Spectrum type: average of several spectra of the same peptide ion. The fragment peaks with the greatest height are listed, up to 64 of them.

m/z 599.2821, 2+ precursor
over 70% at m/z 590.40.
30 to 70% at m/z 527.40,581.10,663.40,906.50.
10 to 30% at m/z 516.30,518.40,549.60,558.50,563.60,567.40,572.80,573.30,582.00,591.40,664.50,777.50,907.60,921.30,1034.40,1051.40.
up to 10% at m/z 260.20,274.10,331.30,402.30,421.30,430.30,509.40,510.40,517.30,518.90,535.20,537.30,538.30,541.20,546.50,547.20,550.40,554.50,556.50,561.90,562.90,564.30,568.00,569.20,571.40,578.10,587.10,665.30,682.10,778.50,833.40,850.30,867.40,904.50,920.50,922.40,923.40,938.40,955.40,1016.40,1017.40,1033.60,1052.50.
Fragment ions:
y2 +IK	260.20
y3 +A	331.30
y4 +A	402.30
y5 +N	516.30
y6 +F	663.40
y7 +N	777.50
y8 +E	906.50
y9^2 +M[Oxidation]	527.40
b4	421.30
b5 +N	535.20
b8 +FNA	867.40
b9 +A	938.40
b10 +I	1051.40
b3-18	274.10
b8-17	850.30
b9-18	920.50
b9-17	921.30
b10-18	1033.60
b10-17	1034.40
precursor-18^2	590.40
y6 iso1	664.50
y7 iso1	778.50
y8 iso1	907.60
b9-17 iso1	922.40
b10 iso1	1052.50
Matches:
* GSM[Oxidation]ENFNAAIK [high]
Modifications: oxidation on M3
Chemical formula: C50H80N14O18S
Calculated monoisotopic mass: 1196.5496 Da
Share of listed intensity explained: 54%
Source protein: Probable mitochondrial import receptor subunit tom70 (tom70, O14217)

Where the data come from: Sampled organism(s): Schizosaccharomyces pombe. Peptide fragmentation: CID. Fragment tolerance: 0.5 m/z.